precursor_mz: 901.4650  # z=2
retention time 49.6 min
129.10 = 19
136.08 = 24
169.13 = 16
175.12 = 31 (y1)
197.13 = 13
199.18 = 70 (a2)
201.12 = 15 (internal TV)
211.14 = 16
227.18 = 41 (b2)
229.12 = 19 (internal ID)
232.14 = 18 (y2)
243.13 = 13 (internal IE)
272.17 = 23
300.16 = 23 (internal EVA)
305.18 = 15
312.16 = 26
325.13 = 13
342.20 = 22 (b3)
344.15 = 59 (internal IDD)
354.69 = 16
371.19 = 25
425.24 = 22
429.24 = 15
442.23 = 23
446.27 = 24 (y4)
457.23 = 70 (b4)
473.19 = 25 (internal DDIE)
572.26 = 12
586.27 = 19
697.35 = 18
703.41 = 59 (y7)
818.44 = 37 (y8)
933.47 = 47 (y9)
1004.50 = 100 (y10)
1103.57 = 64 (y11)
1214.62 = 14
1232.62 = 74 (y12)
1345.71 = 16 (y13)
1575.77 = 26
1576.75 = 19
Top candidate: IIDDIEVADDGTVTLGR
Confidence: confident, 99%
Also possible: none in contention
Elemental formula: C76H128N20O30; Calculated mass: 1800.9105 Da; Error: +2.7 ppm; Share of listed intensity explained: 69%; Backbone bonds with an ion: 12 of 16; Measured neutral mass: 1800.915 Da

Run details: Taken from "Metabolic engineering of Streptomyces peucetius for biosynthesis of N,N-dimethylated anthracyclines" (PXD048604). Derived from Streptomyces peucetius subsp. caesius. Protein digestion was performed with trypsin. The instrument was Q Exactive HF, and the fragmentation method was HCD.